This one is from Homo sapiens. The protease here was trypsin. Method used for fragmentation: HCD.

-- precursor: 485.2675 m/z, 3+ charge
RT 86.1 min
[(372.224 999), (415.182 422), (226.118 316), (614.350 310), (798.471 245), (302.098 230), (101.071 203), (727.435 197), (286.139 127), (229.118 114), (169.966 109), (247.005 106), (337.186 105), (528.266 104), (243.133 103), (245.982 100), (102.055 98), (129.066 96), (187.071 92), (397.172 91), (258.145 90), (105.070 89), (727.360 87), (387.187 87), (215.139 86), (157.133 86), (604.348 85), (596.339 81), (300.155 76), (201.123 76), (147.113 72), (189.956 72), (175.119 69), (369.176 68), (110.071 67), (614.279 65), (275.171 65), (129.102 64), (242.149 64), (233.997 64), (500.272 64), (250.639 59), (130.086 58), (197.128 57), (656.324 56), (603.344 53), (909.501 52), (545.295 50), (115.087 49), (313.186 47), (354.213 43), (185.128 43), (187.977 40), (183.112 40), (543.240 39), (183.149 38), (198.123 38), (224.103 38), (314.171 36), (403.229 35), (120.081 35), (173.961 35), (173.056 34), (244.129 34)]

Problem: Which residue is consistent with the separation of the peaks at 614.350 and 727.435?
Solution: With a residue mass of 113.084, leucine or isoleucine (L/I) matches the gap of 113.085.

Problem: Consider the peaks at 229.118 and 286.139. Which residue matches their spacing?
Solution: Spacing 57.021 -> glycine (G), residue mass 57.021.

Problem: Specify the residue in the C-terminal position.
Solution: Lysine, K.

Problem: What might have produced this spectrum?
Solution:
  LN[Deamidated]GEIQALELPQK: almost certain

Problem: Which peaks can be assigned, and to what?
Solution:
| m/z | ion |
|---|---|
| 101.071 | immonium Q |
| 102.055 | immonium E |
| 129.102 | y1-H2O |
| 130.086 | y1-NH3 |
| 147.113 | y1 |
| 157.133 | internal AL-CO |
| 173.056 | internal N[Deamidated]G |
| 185.128 | internal AL |
| 187.071 | internal GE |
| 198.123 | internal PQ-CO |
| 201.123 | a2 |
| 215.139 | internal EI-CO |
| 226.118 | internal PQ |
| 229.118 | b2 |
| 242.149 | internal IQ |
| 243.133 | internal EI |
| 258.145 | a3 |
| 275.171 | y2 |
| 286.139 | b3 |
| 300.155 | internal GEI |
| 302.098 | internal N[Deamidated]GE |
| 313.186 | internal IQA |
| 314.171 | internal ALE |
| 354.213 | y3-H2O |
| 372.224 | y3 |
| 387.187 | a4 |
| 397.172 | b4-H2O |
| 415.182 | b4 |
| 500.272 | a5 |
| 528.266 | b5 |
| 596.339 | y5-H2O |
| 614.350 | y5 |
| 656.324 | b6 |
| 727.360 | b7 |
| 727.435 | y6 |
| 798.471 | y7 |
| 909.501 | y8-NH3 |

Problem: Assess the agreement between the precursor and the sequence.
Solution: The calculated m/z comes out at 485.2681, for an error of -1.2 ppm.

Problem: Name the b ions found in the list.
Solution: b2, b3, b4, b5, b6 and b7.

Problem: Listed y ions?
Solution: y1, y2, y3, y5, y6 and y7.